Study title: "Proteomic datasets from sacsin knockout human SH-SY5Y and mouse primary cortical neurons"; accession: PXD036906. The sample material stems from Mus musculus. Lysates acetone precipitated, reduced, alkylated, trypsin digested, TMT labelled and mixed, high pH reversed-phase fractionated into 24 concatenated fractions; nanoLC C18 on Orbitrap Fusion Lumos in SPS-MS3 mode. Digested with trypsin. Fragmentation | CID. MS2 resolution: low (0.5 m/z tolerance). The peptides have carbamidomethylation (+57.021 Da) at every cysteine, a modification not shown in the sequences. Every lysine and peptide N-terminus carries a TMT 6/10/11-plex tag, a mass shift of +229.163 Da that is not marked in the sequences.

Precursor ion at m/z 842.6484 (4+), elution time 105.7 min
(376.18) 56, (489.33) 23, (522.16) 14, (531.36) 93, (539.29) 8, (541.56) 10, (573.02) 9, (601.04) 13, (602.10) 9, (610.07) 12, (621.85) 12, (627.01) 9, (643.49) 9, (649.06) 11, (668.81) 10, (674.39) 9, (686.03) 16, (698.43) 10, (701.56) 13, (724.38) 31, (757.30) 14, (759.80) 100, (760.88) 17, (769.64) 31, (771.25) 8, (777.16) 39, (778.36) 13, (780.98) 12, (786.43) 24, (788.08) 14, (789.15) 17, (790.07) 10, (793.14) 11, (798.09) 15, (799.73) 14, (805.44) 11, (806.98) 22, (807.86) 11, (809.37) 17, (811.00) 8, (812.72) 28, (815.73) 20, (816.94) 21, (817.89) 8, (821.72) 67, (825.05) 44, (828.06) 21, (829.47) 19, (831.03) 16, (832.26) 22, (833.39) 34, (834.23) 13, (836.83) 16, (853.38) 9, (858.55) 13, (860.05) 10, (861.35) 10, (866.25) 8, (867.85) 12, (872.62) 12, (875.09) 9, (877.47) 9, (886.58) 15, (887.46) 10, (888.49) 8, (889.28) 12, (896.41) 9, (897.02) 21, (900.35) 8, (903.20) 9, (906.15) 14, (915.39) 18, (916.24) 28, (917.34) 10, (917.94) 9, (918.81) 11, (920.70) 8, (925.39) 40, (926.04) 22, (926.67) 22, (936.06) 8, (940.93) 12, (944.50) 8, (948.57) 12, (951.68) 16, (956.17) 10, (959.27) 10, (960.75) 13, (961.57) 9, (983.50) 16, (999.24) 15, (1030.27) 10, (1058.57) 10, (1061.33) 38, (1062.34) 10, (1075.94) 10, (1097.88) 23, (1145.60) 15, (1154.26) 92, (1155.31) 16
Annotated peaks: 376.18 -> y1, 489.33 -> y2, 1061.33 -> y7, 531.36 -> y7²⁺, 833.39 -> y12²⁺, 897.02 -> y13²⁺, 925.39 -> y14²⁺, 724.38 -> b9²⁺, 983.50 -> b14²⁺, 1154.26 -> b17²⁺, 759.80 -> b10²⁺ or y11²⁺, 1062.34 -> y7 13C
Likeliest peptide: EFYQCDFDIAGQFDPMIPDAECLK - 90%
Molecular formula: C145[13C]8H225N31[15N]2O46S3
Error: -0.2 ppm
Intensity explained: 30%
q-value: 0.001
Neutral mass: 3366.564 Da